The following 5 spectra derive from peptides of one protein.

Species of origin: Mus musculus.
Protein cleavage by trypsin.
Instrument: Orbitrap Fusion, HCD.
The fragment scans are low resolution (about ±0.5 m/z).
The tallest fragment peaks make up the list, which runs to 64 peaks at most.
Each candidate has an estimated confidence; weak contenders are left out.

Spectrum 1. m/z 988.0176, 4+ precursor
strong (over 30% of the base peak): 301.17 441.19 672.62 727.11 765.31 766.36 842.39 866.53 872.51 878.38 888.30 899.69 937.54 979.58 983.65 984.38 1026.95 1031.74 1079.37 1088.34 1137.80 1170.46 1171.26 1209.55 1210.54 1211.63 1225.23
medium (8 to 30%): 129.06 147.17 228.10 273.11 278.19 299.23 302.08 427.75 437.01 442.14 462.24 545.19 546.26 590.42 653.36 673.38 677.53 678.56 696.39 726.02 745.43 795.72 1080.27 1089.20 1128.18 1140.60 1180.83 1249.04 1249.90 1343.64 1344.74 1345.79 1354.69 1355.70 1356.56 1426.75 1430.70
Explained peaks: [(147.17, "y1"), (278.19, "y2"), (441.19, "y3"), (653.36, "y5"), (1140.60, "y10"), (1354.69, "y12"), (1180.83, "y21(2+)"), (1249.04, "y22(2+)"), (1355.70, "y24(2+)"), (1026.95, "y28(3+)"), (228.10, "b2"), (299.23, "b3"), (590.42, "b6"), (872.51, "b9"), (437.01, "b9(2+)"), (677.53, "b14(2+)"), (727.11, "b15(2+)"), (795.72, "b16(2+)"), (1031.74, "b20(2+)"), (726.02, "b21(3+)"), (842.39, "b24(3+)"), (899.69, "b26(3+)"), (937.54, "b27(3+)"), (1170.46, "b34(3+)"), (129.06, "y1-18"), (1088.34, "b21(2+) or y30(3+)"), (983.65, "precursor-18(4+)"), (442.14, "y3 iso1")]
Sequence: ARAPPPPGKPAAQNVHSEQKLPHDATLGSQQSLVYMK (confidence 0.99)

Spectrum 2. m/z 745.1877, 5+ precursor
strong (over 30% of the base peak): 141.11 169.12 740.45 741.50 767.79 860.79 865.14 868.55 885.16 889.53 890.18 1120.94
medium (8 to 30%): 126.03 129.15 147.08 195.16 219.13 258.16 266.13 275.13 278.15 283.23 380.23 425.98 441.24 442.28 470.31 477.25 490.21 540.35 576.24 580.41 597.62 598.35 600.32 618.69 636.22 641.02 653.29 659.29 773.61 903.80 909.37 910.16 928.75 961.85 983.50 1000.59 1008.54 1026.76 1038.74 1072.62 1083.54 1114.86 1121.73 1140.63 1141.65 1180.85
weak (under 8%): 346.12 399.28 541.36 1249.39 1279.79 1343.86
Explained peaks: [(147.08, "y1"), (278.15, "y2"), (441.24, "y3"), (540.35, "y4"), (653.29, "y5"), (740.45, "y6"), (868.55, "y7"), (1083.54, "y9"), (1140.63, "y10"), (1008.54, "y18(2+)"), (1072.62, "y19(2+)"), (1180.85, "y21(2+)"), (1249.39, "y22(2+)"), (1026.76, "y28(3+)"), (1120.94, "y31(3+)"), (169.12, "b2"), (266.13, "b3"), (129.15, "y1-18"), (346.12, "b4-17"), (141.11, "a2"), (541.36, "y4 iso1"), (741.50, "y6 iso1"), (1141.65, "y10 iso1")]
Sequence: APPPPGKPAAQNVHSEQKLPHDATLGSQQSLVYMK (confidence 0.99)

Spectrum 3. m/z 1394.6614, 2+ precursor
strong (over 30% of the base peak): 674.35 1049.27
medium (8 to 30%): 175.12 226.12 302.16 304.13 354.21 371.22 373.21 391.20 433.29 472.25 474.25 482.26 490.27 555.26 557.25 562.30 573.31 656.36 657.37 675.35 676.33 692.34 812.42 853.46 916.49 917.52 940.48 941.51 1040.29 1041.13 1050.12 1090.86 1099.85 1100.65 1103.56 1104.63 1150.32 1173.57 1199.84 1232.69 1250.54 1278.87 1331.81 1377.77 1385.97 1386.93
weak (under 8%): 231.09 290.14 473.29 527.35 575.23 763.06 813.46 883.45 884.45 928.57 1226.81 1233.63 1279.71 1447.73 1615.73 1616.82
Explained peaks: [(175.12, "y1"), (304.13, "y2"), (433.29, "y3"), (562.30, "y4"), (675.35, "y5"), (812.42, "y6"), (883.45, "y7"), (940.48, "y8"), (1103.56, "y9"), (1232.69, "y10"), (1447.73, "y12"), (1615.73, "y14"), (1049.27, "y18(2+)"), (1150.32, "y20(2+)"), (1199.84, "y21(2+)"), (290.14, "b3"), (391.20, "b4"), (490.27, "b5"), (692.34, "b7"), (917.52, "b9"), (1173.57, "b11"), (373.21, "b4-18"), (472.25, "b5-18"), (573.31, "b6-18"), (674.35, "b7-18"), (1385.97, "precursor-18(2+)"), (676.33, "y5 iso1"), (813.46, "y6 iso1"), (941.51, "y8 iso1"), (1104.63, "y9 iso1"), (1233.63, "y10 iso1"), (1616.82, "y14 iso1")]
Sequence: AAFTVTTPQQQPASQEYGAHLEEER (confidence 0.99)

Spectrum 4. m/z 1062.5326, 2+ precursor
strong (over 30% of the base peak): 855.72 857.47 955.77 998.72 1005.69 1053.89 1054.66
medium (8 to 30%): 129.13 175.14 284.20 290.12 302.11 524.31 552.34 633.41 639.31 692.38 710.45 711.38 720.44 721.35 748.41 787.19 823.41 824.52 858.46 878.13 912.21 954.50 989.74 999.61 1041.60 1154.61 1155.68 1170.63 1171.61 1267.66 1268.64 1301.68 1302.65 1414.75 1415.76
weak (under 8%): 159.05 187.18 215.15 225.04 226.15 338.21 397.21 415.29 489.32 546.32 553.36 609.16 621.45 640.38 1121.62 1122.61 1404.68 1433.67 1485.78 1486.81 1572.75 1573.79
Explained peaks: [(489.32, "y4"), (546.32, "y5"), (633.41, "y6"), (720.44, "y7"), (857.47, "y8"), (1041.60, "y10"), (1170.63, "y11"), (1301.68, "y12"), (1414.75, "y13"), (1485.78, "y14"), (1572.75, "y15"), (787.19, "y15(2+)"), (855.72, "y16(2+)"), (912.21, "y17(2+)"), (955.77, "y18(2+)"), (215.15, "b2"), (302.11, "b3"), (552.34, "b5"), (639.31, "b6"), (710.45, "b7"), (823.41, "b8"), (954.50, "b9"), (1154.61, "b11"), (1267.66, "b12"), (1404.68, "b13"), (989.74, "b19(2+)"), (129.13, "y1-18"), (284.20, "b3-18"), (397.21, "b4-18"), (621.45, "b6-18"), (692.38, "b7-18"), (187.18, "a2"), (524.31, "a5"), (1053.89, "precursor-18(2+)"), (553.36, "b5 iso1"), (640.38, "b6 iso1"), (711.38, "b7 iso1"), (721.35, "y7 iso1"), (824.52, "b8 iso1"), (858.46, "y8 iso1"), (1155.68, "b11 iso1"), (1171.61, "y11 iso1"), (1268.64, "b12 iso1"), (1302.65, "y12 iso1"), (1415.76, "y13 iso1"), (1486.81, "y14 iso1"), (1573.79, "y15 iso1")]
Sequence: DVSLHSALMEAIHSSGGREK (confidence 0.99)

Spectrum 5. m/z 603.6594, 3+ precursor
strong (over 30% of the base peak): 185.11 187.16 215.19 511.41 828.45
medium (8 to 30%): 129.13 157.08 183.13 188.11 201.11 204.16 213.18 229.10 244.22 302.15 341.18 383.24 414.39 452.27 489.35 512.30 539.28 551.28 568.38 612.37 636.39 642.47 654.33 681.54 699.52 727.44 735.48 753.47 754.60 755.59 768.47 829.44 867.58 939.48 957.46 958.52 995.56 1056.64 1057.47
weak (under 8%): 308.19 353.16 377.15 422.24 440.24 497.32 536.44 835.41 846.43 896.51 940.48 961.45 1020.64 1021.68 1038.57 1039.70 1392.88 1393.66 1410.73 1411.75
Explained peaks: [(204.16, "y2"), (414.39, "y4"), (511.41, "y5"), (612.37, "y6"), (727.44, "y7"), (828.45, "y8"), (957.46, "y9"), (1056.64, "y10"), (1410.73, "y14"), (754.60, "y15(2+)"), (215.19, "b2"), (302.15, "b3"), (654.33, "b7"), (753.47, "b8"), (129.13, "y1-18"), (939.48, "y9-18"), (1038.57, "y10-18"), (636.39, "b7-18"), (735.48, "b8-18"), (187.16, "a2"), (512.30, "y5 iso1"), (829.44, "y8 iso1"), (958.52, "y9 iso1"), (1039.70, "y10-18 iso1"), (1411.75, "y14 iso1")]
Sequence: TISPPSAVVETDTPPIGK (confidence 0.99)

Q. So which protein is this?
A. Protein cordon-bleu (Cobl, Q5NBX1).

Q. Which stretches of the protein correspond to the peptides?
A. ARAPPPPGKPAAQNVHSEQKLPHDATLGSQQSLVYMK (19-55), APPPPGKPAAQNVHSEQKLPHDATLGSQQSLVYMK (21-55), TISPPSAVVETDTPPIGK (824-841), AAFTVTTPQQQPASQEYGAHLEEER (886-910), DVSLHSALMEAIHSSGGREK (1182-1201).

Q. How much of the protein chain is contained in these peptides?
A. That is 100 of 1337 residues, so 7%.